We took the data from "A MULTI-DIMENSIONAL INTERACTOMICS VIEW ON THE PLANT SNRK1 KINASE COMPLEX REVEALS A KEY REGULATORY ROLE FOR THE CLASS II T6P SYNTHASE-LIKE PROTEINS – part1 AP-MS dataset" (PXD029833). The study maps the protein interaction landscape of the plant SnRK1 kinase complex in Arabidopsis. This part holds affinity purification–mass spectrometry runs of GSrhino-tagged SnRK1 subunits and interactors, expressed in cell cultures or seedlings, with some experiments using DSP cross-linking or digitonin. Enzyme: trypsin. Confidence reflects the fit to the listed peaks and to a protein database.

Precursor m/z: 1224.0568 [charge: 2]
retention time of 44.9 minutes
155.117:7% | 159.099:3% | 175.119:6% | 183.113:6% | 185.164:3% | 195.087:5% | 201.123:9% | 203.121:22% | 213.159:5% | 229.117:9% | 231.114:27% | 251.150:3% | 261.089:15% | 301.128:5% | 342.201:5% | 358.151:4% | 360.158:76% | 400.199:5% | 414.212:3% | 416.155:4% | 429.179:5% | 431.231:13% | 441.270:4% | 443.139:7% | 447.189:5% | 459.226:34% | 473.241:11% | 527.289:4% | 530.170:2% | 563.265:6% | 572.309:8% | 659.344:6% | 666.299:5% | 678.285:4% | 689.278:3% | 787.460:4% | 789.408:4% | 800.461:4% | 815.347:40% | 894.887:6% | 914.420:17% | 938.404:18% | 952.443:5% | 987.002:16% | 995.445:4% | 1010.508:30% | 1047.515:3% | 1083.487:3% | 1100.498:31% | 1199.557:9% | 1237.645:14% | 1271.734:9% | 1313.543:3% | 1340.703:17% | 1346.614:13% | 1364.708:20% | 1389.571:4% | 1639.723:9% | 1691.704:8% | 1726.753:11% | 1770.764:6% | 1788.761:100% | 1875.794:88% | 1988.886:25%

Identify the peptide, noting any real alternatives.
VMEVISPDDDFVWVHDYHLM - 99%

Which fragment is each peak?
ion	m/z
internal IS-H2O	183.113
internal VI-CO	185.164
internal IS	201.123
a2	203.121
internal VI	213.159
internal EV	229.117
b2	231.114
internal HL	251.150
internal ME	261.089
internal YH	301.128
internal EVI	342.201
b3	360.158
y3	400.199
internal YHL	414.212
internal HDY	416.155
a4	431.231
internal PDDD	443.139
b4	459.226
internal MEVI	473.241
y4	563.265
b5	572.309
b6	659.344
y5	678.285
internal PDDDFV	689.278
y6	815.347
y14++	894.887
y7	914.420
y15++	938.404
y8	1100.498
y9	1199.557
y10	1346.614
y13	1691.704
y14-H2O	1770.764
y14	1788.761
y15	1875.794
y16	1988.886

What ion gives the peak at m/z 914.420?
You are looking at y7 at m/z 914.420, which corresponds to the last 7 residues (VHDYHLM), charge 1+.

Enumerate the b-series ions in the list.
b2, b3, b4, b5 and b6.

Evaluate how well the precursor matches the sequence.
The theoretical value, m/z 1224.0560, yields a relative error of +0.7 ppm.

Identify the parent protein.
Alpha,alpha-trehalose-phosphate synthase [UDP-forming] 5 (TPS5, O23617), residues 191 to 210.